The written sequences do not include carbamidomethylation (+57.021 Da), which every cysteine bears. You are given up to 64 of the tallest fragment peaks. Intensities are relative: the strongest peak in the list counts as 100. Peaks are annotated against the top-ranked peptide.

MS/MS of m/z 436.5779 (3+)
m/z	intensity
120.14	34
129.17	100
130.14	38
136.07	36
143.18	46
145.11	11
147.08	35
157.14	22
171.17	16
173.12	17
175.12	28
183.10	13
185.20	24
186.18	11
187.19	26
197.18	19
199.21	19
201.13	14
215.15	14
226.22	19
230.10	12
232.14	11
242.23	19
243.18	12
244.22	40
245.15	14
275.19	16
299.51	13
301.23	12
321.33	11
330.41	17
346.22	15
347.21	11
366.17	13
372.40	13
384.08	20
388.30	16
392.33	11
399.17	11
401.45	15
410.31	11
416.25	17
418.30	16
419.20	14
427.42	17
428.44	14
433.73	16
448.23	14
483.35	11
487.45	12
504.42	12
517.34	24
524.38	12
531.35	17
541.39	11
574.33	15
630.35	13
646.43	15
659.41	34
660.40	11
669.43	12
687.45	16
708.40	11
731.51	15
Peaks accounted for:
mz,ion
147.08,y1 +K
275.19,y2 +K
388.30,y3 +L
487.45,y4 +V
244.22,y4(2+)
731.51,y6 +DE
366.17,y6(2+)
504.42,y8(2+) +FE
230.10,b2 +KT
301.23,b3 +A
448.23,b4 +F
517.34,b9(2+)
129.17,y1-18
120.14,Imm-F
Candidates: {"KTAFEDEVLKK": 0.99}
Modifications: none
Molecular formula: C59H98N14O19
Precursor mass error: -1.1 ppm
Explained intensity: 30%
Cleavages seen: 8 of 10
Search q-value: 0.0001
Protein's organism: Exaiptasia diaphana
Measured neutral mass: 1306.712 Da
Order not fixed by the main ion series: K1-T2, D6-E7

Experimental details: In terms of species, the sample is from Exaiptasia diaphana. Experimental condition: material: host tissue fraction (symbionts removed). Proteins were proteolysed with trypsin. Precursors were fragmented using HCD; instrument: Orbitrap Fusion Lumos. MS2 resolution: low (0.5 m/z tolerance).